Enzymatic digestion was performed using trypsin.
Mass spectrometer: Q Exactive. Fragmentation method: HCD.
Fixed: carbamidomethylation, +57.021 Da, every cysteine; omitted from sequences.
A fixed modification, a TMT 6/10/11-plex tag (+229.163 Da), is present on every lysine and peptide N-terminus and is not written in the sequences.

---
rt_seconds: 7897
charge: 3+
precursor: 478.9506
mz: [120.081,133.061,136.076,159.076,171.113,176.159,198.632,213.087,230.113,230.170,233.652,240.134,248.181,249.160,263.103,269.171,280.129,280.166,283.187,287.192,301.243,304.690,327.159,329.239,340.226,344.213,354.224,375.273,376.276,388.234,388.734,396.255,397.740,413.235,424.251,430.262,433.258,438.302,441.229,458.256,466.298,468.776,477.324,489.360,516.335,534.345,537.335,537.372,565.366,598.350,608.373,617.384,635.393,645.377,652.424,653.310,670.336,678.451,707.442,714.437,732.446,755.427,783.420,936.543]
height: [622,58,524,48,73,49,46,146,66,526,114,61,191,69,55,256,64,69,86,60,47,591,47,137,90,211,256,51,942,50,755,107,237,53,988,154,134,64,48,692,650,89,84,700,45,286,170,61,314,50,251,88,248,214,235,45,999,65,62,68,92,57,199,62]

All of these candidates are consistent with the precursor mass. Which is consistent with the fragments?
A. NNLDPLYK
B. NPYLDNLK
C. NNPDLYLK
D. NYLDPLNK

Answer: C (NNPDLYLK). How many b and y ions does each candidate match? 5 for A, 3 for B, 7 for C and 2 for D.

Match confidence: secure, 99%
Peak annotations:
136.076,imm Y
230.170,cleaved tag
344.213,b1
376.276,y1
430.262,a2
441.229,b2-NH3
458.256,b2
489.360,y2
635.393,y3-NH3
652.424,y3
653.310,b4-NH3
670.336,b4
755.427,a5
783.420,b5